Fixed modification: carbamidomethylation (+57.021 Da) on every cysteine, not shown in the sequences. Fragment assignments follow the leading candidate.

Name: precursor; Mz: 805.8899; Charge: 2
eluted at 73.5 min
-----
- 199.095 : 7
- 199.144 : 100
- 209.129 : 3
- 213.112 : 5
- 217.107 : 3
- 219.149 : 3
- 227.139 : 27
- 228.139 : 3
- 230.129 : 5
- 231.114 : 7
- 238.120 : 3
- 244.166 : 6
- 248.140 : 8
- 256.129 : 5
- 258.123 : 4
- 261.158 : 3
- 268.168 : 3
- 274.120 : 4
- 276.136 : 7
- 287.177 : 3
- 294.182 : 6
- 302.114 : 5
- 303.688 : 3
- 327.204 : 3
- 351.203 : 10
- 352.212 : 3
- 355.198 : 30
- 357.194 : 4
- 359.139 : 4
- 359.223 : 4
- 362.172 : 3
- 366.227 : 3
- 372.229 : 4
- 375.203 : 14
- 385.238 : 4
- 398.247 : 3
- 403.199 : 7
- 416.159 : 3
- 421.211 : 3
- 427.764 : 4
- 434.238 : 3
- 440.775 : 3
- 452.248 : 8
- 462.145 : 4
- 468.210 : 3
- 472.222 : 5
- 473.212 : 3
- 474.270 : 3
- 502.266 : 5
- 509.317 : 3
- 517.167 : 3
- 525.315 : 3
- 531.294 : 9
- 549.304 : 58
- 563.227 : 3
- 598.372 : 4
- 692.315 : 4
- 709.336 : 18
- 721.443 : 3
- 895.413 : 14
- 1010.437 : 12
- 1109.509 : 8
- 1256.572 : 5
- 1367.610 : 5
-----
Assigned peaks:
- 294.18: y2+
- 351.20: y3+
- 452.25: y4+
- 549.30: y5+
- 709.34: y6+
- 895.41: y7+
- 1010.44: y8+
- 1109.51: y9+
- 1256.57: y10+
- 227.14: b2+
- 355.20: b3+
- 502.27: b4+
- 434.24: y4-H2O+
- 531.29: y5-H2O+
- 692.32: y6-NH3+
- 1367.61: y11-NH3+
- 209.13: b2-H2O+
- 199.14: a2+
- 327.20: a3+
- 474.27: a4+
- 238.12: internal-PTG-H2O
- 248.14: internal-QF-CO
- 256.13: internal-PTG
- 274.12: internal-DW-CO
- 276.14: internal-QF
- 302.11: internal-DW
- 359.14: internal-CPT
- 362.17: internal-FVD
- 375.20: internal-QFV
- 403.20: internal-PTGF
- 416.16: internal-CPTG
- 462.15: internal-DWC
Sequence: [Delta:H(2)C(2)]-SIQFVDWCPTGFK (90%)
Precursor mass error: +3.3 ppm | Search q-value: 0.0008 | Measured neutral mass: 1609.765 Da | Order taken from the database: S1-I2, F12-K13

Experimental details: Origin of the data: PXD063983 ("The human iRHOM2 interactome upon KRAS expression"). Material from Homo sapiens was analysed. Experimental condition: material: cells (anti-HA immunoprecipitate); genotype: HA-iRhom2 wild type; treatment: KRAS G12V expression; medium: DMEM high glucose with 10% FBS; extract: anti-HA pull-down, on-bead tryptic digest. The sample was digested using trypsin. Instrument used: Q Exactive. Fragmentation used: HCD.